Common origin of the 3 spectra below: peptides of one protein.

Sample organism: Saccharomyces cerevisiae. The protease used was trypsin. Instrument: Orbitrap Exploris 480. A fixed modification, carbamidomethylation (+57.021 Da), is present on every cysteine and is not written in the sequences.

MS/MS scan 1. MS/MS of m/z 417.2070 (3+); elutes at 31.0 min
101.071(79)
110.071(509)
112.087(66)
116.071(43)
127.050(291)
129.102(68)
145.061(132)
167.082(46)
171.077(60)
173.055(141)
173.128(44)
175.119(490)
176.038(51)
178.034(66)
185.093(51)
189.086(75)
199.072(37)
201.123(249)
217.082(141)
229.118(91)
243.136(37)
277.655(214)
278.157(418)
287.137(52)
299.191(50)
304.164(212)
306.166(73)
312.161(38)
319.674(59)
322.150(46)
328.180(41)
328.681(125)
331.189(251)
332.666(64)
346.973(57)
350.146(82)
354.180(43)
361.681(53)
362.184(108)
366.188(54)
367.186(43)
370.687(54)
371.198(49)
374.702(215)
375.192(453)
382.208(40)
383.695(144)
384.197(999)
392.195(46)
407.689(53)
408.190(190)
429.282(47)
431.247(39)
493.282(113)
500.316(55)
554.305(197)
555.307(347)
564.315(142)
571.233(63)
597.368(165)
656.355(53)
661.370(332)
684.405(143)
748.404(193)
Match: GDTDISPAAM[Oxidation]KK (confidence 99%)
What each peak is: y1-H2O (129.102) | a2 (145.061) | b2 (173.055) | y6-CH4SO^2+ (299.191) | y6^2+ (331.189) | y7-NH3^2+ (366.188) | y7^2+ (374.702) | y4-CH4SO (429.282) | y8^2+ (431.247) | y4 (493.282) | y5-CH4SO (500.316) | y5 (564.315) | b6-H2O (571.233) | y6-CH4SO (597.368) | y6 (661.370) | y7-CH4SO (684.405) | y7 (748.404)

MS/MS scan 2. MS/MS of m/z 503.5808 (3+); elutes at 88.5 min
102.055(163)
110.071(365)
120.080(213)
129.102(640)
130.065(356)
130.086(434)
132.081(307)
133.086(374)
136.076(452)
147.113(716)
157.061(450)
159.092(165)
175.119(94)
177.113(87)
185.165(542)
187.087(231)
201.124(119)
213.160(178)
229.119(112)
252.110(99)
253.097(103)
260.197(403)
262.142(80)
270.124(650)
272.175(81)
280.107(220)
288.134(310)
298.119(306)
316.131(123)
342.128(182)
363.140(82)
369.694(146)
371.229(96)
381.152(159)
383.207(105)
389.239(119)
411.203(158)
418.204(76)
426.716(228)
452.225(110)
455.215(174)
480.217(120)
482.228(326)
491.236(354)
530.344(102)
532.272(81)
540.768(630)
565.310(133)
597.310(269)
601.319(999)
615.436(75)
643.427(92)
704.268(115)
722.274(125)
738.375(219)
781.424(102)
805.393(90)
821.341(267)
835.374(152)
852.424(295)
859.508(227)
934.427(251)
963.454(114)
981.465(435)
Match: EWLVENHPDELK (confidence 90%)
What each peak is: a1 (102.055) | imm. H (110.071) | y1-H2O (129.102) | y1-NH3 (130.086) | y1 (147.113) | imm. W (159.092) | internal LV-CO (185.165) | internal VE-CO (201.124) | internal LV (213.160) | internal VE (229.119) | internal NH (252.110) | y2 (260.197) | a2 (288.134) | b2-H2O (298.119) | b2 (316.131) | internal PDE (342.128) | internal ENH-H2O (363.140) | y6^2+ (369.694) | y3-H2O (371.229) | internal ENH (381.152) | y3 (389.239) | b3-H2O (411.203) | y7-NH3^2+ (418.204) | y7^2+ (426.716) | internal PDEL (455.215) | internal VENH (480.217) | y8-H2O^2+ (482.228) | y8^2+ (491.236) | y9^2+ (540.768) | y10^2+ (597.310) | y5 (601.319) | y6 (738.375) | y7 (852.424) | y8-H2O (963.454) | y8 (981.465)

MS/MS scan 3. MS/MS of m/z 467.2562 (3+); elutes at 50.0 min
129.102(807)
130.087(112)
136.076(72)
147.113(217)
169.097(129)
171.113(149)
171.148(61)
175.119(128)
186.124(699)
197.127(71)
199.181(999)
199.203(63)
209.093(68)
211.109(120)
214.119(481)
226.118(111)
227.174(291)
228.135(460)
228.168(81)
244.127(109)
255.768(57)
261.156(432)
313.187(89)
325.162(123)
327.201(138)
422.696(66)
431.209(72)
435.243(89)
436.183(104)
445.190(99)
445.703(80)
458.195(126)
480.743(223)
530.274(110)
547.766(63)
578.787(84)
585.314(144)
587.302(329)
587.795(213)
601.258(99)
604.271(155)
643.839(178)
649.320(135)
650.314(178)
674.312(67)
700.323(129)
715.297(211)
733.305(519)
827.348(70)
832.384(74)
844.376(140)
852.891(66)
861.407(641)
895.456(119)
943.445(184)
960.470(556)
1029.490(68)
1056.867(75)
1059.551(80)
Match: ILNVVKENNDNK (confidence 99%)
What each peak is: y1-H2O (129.102) | y1-NH3 (130.087) | y1 (147.113) | internal NV-CO (186.124) | a2 (199.181) | internal NV (214.119) | b2 (227.174) | internal LN (228.135) | y2-NH3 (244.127) | y2 (261.156) | internal NVV (313.187) | internal LNV (327.201) | y7-NH3^2+ (422.696) | y7^2+ (431.209) | y8^2+ (480.743) | y9^2+ (530.274) | y10-NH3^2+ (578.787) | y10^2+ (587.302) | y5 (604.271) | y11^2+ (643.839) | y6-H2O (715.297) | y6 (733.305) | y7-NH3 (844.376) | y7 (861.407) | y8-NH3 (943.445) | y8 (960.470) | y9 (1059.551)

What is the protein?
Small ribosomal subunit protein bS1m (MRP51, Q02950).

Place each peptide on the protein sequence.
GDTDISPAAMKK (130-141), EWLVENHPDELK (159-170), ILNVVKENNDNK (231-242).

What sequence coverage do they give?
The protein has 344 residues and they cover 36 of them (10%).